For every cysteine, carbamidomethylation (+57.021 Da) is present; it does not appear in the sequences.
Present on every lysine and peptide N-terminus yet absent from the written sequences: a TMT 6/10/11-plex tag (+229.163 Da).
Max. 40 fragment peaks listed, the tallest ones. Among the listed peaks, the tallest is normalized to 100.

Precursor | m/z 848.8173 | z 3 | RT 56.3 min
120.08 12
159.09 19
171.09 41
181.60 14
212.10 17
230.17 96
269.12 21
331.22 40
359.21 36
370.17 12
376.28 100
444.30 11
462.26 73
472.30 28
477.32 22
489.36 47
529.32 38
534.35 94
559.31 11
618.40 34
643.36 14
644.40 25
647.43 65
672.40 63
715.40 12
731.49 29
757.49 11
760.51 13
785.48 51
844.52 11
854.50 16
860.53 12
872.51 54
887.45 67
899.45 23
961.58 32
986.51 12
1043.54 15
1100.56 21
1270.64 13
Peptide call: TMPILSPGNTQTLTELELK, probability 99%
Molecular formula: C107[13C]8H196N24[15N]2O35S; Calculated monoisotopic mass: 2543.4286 Da; Error: +0.6 ppm; Explained intensity: 59%; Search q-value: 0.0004; Precursor neutral mass: 2543.430 Da
Annotated peaks:
m/z 376.28: y1
m/z 489.36: y2
m/z 618.40: y3
m/z 731.49: y4
m/z 860.53: y5
m/z 961.58: y6
m/z 331.22: b1
m/z 462.26: b2
m/z 559.31: b3
m/z 672.40: b4
m/z 785.48: b5
m/z 872.51: b6
m/z 529.32: y7-NH3 2+
m/z 854.50: b6-H2O
m/z 644.40: a4
m/z 757.49: a5
m/z 844.52: a6
m/z 269.12: internal PGN
m/z 370.17: internal PGNT
m/z 230.17: cleaved tag

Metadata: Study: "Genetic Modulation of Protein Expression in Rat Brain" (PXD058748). Source organism: Rattus norvegicus. Recorded for this sample: material: whole brain. Proteins were proteolysed with trypsin. Acquired on Orbitrap Fusion with HCD.